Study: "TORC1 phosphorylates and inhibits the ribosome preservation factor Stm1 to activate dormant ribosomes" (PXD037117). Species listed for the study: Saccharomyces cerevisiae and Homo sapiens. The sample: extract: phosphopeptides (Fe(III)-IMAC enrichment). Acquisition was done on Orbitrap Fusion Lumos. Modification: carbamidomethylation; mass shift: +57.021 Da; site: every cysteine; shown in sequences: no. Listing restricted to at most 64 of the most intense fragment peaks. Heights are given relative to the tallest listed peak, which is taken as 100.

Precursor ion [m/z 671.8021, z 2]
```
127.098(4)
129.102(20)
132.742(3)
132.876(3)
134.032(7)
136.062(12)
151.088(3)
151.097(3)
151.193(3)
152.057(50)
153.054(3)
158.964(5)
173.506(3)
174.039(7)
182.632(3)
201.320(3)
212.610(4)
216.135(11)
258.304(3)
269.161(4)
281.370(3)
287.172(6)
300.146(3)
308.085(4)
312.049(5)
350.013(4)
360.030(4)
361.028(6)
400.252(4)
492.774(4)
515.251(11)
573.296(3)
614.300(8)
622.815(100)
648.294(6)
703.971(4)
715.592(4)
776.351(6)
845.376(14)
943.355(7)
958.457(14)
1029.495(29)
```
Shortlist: {"SKALS(+79.97)QEEQSR": "98%"}
Modified residues: phosphorylation on S5 | Elemental formula: C50H88N17O24P | Monoisotopic mass: 1341.5926 Da | Error: -2.2 ppm | Observed mass: 1341.590 Da | Stretches of unproven order: S1-K2, E7-R11
Marked peaks: {"216.135": "b2", "269.161": "b3-H2O", "287.172": "b3", "400.252": "b4", "515.251": "y9-H3PO4^2", "622.815": "prec-H3PO4^2", "648.294": "y5", "776.351": "y6", "845.376": "y7-H3PO4", "943.355": "y7", "958.457": "y8-H3PO4", "1029.495": "y9-H3PO4"}